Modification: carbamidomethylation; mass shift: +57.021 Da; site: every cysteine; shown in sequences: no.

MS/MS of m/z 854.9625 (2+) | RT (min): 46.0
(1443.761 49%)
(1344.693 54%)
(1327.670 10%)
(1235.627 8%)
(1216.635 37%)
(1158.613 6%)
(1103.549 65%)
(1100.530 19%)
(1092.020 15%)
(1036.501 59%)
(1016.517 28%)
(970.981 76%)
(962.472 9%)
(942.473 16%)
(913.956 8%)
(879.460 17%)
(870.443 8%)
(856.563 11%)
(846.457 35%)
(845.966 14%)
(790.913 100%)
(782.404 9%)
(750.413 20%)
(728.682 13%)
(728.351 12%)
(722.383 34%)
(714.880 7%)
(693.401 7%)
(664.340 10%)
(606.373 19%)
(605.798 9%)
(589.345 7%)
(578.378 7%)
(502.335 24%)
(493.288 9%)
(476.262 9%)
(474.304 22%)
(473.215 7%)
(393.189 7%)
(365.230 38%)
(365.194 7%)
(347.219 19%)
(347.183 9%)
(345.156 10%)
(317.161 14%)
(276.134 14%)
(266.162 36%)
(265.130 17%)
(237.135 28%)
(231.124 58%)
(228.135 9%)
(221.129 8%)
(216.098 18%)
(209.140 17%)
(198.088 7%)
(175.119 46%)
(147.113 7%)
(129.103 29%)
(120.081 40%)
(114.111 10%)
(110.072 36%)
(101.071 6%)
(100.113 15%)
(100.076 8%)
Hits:
1) KHVQLSHEFESLVR, 0.99
Molecular formula: C76H121N23O22 | Monoisotopic mass: 1707.9057 Da | Mass error: +2.8 ppm | Matched intensity: 59% | Observed mass: 1707.910 Da | Order taken from the database: F9-E10, S11-V13
Assigned peaks: Imm-Q (101.071), Imm-H (110.072), Imm-F (120.081), y1+ (175.119), int(HV-CO) (209.140), int(VQ) (228.135), int(HV) (237.135), b2+ (266.162), b3-H2O+ (347.219), int(HVQ) (365.194), b3+ (365.230), y4+ (474.304), b4-NH3+ (476.262), b4+ (493.288), a5+ (578.378), b5-NH3+ (589.345), b5+ (606.373), y11-NH3++ (664.340), b6+ (693.401), y12++ (722.383), y6+ (750.413), y13-NH3++ (782.404), y13++ (790.913), y7+ (879.460), b8-NH3+ (942.473), y8+ (1016.517), y9+ (1103.549), y10+ (1216.635), b10+ (1235.627), y11-NH3+ (1327.670), y11+ (1344.693), y12+ (1443.761)

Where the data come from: Species sampled: Homo sapiens. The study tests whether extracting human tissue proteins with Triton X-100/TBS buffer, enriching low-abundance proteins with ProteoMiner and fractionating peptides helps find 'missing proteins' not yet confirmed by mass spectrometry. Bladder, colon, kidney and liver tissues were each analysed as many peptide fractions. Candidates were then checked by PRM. Sample conditions: material: kidney tissue; method: LC-MS/MS, Q Exactive HF. enzyme=trypsin. Fragmentation: HCD.